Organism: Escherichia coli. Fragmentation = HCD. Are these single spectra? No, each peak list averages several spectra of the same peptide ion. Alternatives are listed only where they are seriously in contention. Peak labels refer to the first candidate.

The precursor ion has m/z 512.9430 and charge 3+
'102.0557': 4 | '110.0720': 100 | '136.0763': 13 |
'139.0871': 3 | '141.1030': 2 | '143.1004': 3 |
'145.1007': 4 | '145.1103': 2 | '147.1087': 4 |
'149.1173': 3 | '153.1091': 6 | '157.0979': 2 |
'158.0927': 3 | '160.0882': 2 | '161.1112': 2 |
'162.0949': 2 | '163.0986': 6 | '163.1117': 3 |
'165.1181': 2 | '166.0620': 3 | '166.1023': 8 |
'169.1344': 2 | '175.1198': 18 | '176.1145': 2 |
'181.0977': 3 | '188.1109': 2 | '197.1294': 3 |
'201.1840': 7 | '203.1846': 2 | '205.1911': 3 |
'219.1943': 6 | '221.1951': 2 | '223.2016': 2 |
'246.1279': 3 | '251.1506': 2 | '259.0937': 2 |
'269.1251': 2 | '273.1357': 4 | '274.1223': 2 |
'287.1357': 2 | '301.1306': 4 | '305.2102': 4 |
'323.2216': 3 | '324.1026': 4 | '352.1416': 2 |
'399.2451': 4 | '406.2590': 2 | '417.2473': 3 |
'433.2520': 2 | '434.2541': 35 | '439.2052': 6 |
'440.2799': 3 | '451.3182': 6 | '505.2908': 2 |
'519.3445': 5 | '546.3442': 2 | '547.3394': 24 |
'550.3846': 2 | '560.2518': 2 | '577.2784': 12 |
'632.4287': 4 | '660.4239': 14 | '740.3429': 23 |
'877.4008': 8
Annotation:
mz,ion
102.0557,E immonium
110.0720,H immonium
136.0763,Y immonium
158.0927,y1-NH3
175.1198,y1
246.1279,internal C[Carbamidomethyl]L-CO
251.1506,internal LH
273.1357,internal HY-CO
274.1223,internal C[Carbamidomethyl]L
287.1357,y2-NH3
301.1306,internal HY
305.2102,cleaved tag
324.1026,internal YC[Carbamidomethyl]
399.2451,b4^2
406.2590,a1
417.2473,y3
434.2541,b1
439.2052,y6^2
519.3445,a2
547.3394,b2
560.2518,y4-NH3
577.2784,y4
632.4287,a3
660.4239,b3
740.3429,y5
877.4008,y6
Potential peptides:
* [iTRAQ8plex]-ELLHYC[Carbamidomethyl]LER 99%
Theoretical neutral mass: 1535.8073 Da; Share of listed intensity explained: 72%; Cleavages seen: 7 of 8; Species: Escherichia coli; Stretches of unproven order: L7-E8